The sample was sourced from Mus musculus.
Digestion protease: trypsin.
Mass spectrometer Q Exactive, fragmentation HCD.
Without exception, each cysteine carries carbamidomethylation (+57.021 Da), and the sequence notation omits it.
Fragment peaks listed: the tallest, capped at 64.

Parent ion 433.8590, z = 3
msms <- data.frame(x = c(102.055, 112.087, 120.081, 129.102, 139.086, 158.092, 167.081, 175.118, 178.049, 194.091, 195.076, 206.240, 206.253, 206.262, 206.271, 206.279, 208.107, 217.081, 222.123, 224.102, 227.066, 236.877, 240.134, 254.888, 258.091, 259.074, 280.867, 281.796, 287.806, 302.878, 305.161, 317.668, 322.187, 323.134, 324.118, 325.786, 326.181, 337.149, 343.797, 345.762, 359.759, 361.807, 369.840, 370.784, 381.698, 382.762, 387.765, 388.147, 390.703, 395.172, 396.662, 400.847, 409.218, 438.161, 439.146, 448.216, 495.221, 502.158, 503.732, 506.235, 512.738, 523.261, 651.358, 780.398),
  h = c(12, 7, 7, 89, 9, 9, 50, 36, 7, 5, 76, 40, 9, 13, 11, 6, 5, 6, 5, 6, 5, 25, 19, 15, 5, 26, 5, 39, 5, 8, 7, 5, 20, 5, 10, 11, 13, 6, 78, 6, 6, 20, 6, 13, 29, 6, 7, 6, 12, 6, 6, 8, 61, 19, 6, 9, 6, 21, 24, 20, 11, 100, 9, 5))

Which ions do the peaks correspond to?
y1 175.118; y2 322.187; y3 409.218; y4 523.261; y5 651.358; y5(2+) 326.181; y6 780.398; y6(2+) 390.703; y7(2+) 448.216; y8(2+) 512.738; y1-NH3 158.092; y2-NH3 305.161; y4-NH3 506.235; y5-NH3(2+) 317.668; y6-H2O(2+) 381.698; y8-H2O(2+) 503.732; b2-H2O 258.091; b2-NH3 259.074; b4-H2O 502.158; imm(E) 102.055; imm(R-NH3) 112.087; imm(F) 120.081

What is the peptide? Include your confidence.
1. QM(+15.99)EDEKNSFR	99%

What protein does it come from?
Myosin-9 (Myh9, Q8VDD5), residues 1333 to 1342.

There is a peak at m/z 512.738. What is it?
m/z 512.738 is assigned as y8(2+), that is, the last 8 residues (EDEKNSFR), charge 2+.

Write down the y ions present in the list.
y1, y2, y3, y4, y5, y6, y7 and y8.